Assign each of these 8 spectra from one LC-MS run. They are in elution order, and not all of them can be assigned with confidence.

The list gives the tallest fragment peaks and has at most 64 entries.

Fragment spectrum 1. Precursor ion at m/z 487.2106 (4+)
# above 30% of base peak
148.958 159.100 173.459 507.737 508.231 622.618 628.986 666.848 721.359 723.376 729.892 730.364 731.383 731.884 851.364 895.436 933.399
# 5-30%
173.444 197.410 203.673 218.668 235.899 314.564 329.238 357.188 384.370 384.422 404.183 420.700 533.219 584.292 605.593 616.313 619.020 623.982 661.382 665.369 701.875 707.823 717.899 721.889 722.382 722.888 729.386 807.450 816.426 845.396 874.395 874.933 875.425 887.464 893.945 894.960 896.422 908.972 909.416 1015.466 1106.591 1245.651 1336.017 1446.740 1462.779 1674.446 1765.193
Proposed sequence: no reliable match
Measured neutral mass: 1944.813 Da

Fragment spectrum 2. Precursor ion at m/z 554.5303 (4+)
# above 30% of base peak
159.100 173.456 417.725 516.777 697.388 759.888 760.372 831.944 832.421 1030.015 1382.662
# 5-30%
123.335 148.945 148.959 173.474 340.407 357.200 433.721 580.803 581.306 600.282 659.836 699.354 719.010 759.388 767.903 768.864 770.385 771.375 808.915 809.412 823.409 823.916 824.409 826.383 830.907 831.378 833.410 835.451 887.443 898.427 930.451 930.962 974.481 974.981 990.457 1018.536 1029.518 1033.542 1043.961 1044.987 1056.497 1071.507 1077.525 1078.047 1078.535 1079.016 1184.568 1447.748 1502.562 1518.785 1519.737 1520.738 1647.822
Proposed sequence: unknown
Measured neutral mass: 2214.092 Da

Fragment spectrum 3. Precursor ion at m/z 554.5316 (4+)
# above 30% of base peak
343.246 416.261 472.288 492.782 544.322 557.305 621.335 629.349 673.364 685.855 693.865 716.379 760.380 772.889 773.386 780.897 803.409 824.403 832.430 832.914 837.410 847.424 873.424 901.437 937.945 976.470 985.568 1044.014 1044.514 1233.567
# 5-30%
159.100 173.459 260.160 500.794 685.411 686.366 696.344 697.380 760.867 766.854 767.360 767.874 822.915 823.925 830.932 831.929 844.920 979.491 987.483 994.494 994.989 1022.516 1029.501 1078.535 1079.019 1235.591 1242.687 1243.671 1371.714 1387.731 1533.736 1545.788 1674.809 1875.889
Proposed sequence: no peptide assigned
Measured neutral mass: 2214.097 Da

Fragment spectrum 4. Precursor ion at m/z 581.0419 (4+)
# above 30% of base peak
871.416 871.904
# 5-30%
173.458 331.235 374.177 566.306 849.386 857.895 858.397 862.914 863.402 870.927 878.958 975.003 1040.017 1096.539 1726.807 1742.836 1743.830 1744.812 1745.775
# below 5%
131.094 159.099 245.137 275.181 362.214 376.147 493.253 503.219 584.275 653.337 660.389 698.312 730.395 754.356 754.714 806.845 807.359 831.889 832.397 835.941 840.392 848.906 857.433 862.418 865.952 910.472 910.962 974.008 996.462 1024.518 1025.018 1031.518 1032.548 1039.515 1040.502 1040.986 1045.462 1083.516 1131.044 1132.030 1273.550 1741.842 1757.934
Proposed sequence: none found
Measured neutral mass: 2320.138 Da

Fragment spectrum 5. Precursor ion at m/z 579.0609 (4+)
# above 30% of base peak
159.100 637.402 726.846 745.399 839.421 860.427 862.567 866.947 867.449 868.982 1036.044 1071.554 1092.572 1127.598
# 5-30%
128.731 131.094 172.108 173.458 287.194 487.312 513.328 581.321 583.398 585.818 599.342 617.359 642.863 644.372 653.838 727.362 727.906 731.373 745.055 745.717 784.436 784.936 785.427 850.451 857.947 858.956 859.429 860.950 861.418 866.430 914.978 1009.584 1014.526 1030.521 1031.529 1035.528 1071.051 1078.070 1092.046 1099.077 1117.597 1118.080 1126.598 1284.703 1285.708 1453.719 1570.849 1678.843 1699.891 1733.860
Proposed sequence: unknown
Measured neutral mass: 2312.214 Da

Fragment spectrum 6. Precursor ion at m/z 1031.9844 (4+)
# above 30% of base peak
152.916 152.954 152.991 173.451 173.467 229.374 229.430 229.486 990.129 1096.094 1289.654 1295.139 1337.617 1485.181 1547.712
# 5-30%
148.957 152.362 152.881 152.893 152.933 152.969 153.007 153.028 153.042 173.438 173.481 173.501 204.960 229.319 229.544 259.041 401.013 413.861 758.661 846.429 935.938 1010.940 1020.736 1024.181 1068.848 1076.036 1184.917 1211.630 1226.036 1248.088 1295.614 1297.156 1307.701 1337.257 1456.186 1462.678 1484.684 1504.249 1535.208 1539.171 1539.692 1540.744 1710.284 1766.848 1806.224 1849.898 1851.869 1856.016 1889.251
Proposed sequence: no confident match
Measured neutral mass: 4123.908 Da

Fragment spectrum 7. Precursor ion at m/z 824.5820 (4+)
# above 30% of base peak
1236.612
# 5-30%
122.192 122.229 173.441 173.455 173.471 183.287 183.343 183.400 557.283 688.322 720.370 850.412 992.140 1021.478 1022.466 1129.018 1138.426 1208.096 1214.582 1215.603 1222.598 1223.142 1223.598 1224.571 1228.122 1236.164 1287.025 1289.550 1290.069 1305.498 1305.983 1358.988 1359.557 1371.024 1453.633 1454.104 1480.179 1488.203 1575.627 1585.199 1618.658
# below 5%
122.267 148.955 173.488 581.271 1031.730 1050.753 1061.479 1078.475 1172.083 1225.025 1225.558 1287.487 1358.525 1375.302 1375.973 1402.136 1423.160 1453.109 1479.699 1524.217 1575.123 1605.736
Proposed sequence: no reliable match
Measured neutral mass: 3294.299 Da

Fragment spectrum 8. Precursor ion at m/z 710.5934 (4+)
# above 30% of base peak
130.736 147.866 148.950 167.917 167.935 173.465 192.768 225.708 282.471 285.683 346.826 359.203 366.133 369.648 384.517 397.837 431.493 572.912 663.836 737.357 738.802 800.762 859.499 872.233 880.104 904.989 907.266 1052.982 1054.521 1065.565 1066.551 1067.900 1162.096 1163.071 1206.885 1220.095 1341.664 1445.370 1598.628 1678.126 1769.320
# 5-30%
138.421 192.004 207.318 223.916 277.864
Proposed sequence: none found
Measured neutral mass: 2838.344 Da

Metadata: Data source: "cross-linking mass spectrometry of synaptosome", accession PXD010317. Source species: Mus musculus. Synaptosomes/microsomes isolated by sucrose-gradient centrifugation, cross-linked with 1 mM DSSO, reduced, alkylated, Lys-C/trypsin digested, SCX fractionated; C18 reversed-phase LC on Orbitrap with CID-MS2-MS3-ETD-MS2 acquisition. Sample details: run type: fraction series; strain: C57BL/6; material: hippocampus; extract: synaptosome fraction; treatment: DSSO cross-linking; fraction: SCX fraction 17. Cleaved with trypsin. Instrument and fragmentation method: LTQ Orbitrap Elite, ETD.